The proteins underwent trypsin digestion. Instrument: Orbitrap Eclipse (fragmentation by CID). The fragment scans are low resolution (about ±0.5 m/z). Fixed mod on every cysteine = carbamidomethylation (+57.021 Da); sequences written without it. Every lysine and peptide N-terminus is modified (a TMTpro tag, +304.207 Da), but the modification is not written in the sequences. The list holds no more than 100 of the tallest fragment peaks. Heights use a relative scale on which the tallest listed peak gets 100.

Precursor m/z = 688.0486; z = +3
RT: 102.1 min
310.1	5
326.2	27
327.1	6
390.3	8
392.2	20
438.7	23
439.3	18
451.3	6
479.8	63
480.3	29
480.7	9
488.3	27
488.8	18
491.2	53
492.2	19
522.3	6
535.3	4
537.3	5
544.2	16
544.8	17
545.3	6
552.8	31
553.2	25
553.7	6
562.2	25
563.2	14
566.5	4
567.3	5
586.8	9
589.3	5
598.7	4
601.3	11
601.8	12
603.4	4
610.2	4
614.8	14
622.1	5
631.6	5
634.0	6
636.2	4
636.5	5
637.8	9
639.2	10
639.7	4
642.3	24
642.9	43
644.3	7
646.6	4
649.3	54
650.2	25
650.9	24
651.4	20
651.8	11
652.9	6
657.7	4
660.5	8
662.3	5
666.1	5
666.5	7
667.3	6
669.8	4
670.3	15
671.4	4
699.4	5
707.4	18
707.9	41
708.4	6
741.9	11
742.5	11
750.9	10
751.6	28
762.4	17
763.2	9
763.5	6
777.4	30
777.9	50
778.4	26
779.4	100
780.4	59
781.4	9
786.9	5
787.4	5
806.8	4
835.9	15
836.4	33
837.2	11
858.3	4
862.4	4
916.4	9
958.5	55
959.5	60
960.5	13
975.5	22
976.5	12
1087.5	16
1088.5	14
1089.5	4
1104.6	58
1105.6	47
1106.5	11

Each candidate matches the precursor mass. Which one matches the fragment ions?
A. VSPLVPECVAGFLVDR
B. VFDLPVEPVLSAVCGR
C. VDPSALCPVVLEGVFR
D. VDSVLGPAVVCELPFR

B (VFDLPVEPVLSAVCGR). Ion types: b and y; matched: 5 for A, 14 for B, 0 for C and 1 for D.

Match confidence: near certain
Ions assigned: y3 (392.2), y9++ (479.8), y4 (491.2), y4 13C (492.2), y10++ or y5-H2O (544.2), y5 (562.2), b8++ (601.3), y6 (649.3), y6 13C (650.2), b9++ (650.9), b3 (666.5), b10++ (707.9), b11-H2O++ (741.9), b11++ (750.9), y7 (762.4), b12-H2O++ (777.4), b4 (779.4), b4 13C (780.4), b13++ (836.4), y9 (958.5), b6 (975.5), b6 13C (976.5), y10 (1087.5), b7 (1104.6), b7 13C (1105.6)